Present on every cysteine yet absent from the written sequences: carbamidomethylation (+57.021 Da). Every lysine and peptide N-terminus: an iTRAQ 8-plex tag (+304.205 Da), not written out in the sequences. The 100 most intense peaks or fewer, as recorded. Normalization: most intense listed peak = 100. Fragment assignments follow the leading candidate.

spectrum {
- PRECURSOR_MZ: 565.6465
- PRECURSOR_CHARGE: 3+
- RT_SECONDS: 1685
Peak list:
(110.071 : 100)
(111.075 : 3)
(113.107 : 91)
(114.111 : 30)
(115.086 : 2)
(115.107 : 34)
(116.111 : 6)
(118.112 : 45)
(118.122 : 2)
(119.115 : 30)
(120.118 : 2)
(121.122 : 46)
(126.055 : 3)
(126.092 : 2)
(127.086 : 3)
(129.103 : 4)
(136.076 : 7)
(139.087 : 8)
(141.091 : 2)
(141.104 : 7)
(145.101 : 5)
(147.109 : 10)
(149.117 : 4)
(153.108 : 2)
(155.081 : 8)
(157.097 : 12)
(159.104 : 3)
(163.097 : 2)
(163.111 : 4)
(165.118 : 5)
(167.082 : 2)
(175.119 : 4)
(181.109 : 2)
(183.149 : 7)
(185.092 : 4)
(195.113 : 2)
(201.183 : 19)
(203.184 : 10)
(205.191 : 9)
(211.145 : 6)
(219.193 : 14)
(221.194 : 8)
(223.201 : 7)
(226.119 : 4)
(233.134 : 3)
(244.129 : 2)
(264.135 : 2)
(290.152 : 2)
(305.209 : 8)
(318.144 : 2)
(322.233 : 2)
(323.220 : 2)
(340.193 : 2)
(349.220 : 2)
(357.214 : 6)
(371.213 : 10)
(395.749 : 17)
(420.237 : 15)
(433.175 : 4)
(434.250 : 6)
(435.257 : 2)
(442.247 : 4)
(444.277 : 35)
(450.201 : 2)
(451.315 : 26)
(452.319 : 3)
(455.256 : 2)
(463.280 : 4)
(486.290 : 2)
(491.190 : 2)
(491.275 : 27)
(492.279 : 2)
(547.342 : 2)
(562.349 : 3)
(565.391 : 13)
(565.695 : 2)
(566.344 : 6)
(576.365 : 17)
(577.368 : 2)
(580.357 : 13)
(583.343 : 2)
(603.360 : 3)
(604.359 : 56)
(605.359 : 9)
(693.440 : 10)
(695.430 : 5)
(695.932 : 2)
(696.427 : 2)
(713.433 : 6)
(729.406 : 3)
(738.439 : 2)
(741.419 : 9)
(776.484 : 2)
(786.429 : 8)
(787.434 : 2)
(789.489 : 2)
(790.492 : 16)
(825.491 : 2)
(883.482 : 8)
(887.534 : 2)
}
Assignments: [(451.315, "y(1)+ +K"), (729.406, "y(3)+ +YD"), (786.429, "y(4)+ +G"), (883.482, "y(5)+ +P"), (442.247, "y(5)++"), (420.237, "b(1)+ +D"), (491.275, "b(2)+ +A"), (604.359, "b(3)+ +L"), (741.419, "b(4)+ +H"), (371.213, "b(4)++"), (455.256, "b(6)++ +AP"), (463.280, "a(2)+"), (576.365, "a(3)+"), (127.086, "internal-PG-CO"), (155.081, "internal-PG"), (226.119, "internal-APG"), (318.144, "internal-PGY"), (110.071, "immonium H"), (136.076, "immonium Y"), (305.209, "tag ion"), (113.107, "tag reporter"), (114.111, "tag reporter"), (115.107, "tag reporter"), (116.111, "tag reporter"), (118.112, "tag reporter"), (118.122, "tag reporter"), (119.115, "tag reporter"), (120.118, "tag reporter"), (121.122, "tag reporter"), (111.075, "immonium H isotope"), (452.319, "y(1)+ isotope"), (492.279, "b(2)+ isotope"), (577.368, "a(3)+ isotope"), (605.359, "b(3)+ isotope"), (787.434, "y(4)+ isotope")]
Proposed sequence: DALHAPGYDK
Assignment confidence: high, 99%
Bond coverage: 8 of 9; Order taken from the database: Y8-D9

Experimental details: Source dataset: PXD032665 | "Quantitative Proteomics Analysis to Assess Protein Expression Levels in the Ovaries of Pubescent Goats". The analysed material came from Capra hircus. Sample details: strain: Anhui white goat; material: ovary; itraq mix: prepubertal and pubertal ovaries. Protein digestion was performed with trypsin. MS used: Q Exactive HF.